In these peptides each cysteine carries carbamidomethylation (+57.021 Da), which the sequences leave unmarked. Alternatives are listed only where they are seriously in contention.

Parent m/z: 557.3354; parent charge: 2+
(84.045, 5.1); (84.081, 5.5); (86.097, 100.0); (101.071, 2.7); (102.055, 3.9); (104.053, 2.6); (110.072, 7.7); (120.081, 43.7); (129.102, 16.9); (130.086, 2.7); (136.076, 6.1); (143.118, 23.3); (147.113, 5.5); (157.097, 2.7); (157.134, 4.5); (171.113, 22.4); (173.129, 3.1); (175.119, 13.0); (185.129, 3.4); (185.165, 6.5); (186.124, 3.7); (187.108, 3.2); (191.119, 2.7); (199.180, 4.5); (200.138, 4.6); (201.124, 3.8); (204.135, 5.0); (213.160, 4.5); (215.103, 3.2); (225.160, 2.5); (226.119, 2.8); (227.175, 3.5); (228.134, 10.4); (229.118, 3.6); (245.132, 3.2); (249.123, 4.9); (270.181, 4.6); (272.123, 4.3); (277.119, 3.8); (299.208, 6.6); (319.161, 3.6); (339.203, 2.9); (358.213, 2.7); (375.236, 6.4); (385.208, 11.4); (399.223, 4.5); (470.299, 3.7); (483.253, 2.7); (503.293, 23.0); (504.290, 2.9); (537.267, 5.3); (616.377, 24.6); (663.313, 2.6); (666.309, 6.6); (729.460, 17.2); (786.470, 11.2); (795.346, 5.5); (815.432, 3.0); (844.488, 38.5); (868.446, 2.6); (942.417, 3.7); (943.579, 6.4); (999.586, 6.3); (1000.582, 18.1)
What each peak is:
- 84.045: Q-NH3 immonium
- 86.097: L/I immonium
- 101.071: Q immonium
- 129.102: int GV-CO
- 143.118: a2
- 157.097: int GV
- 171.113: b2
- 173.129: int TV-CO
- 175.119: y1
- 187.108: int VD-CO
- 199.180: int LI-CO
- 201.124: int TV
- 215.103: int VD
- 227.175: int LI
- 229.118: int DL
- 270.181: b3
- 272.123: int GVD
- 358.213: y3-NH3
- 375.236: y3
- 385.208: b4
- 503.293: y4
- 616.377: y5
- 729.460: y6
- 844.488: y7
- 1000.582: y9
Match: LGVDLIQTVR
Chance of being right: 99%
Modified residues: none
Calculated monoisotopic mass: 1112.6554 Da
Backbone bonds with an ion: 8 of 9
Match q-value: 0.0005
Measured neutral mass: 1112.656 Da
Residues whose order the peaks leave open: T8-V9

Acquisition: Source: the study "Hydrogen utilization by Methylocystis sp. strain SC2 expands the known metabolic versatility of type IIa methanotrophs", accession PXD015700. The sample is from Methylocystis hydrogenophila. The study tests whether the type IIa methanotroph Methylocystis sp. strain SC2 can use hydrogen together with methane to raise biomass and protein yield. Cultures were grown at different CH4/O2 ratios with or without added H2, and their proteomes were compared by label-free proteomics. Sample details: strain: SC2; material: cells. Proteins were proteolysed with trypsin. Mass spectrometer used: Q Exactive.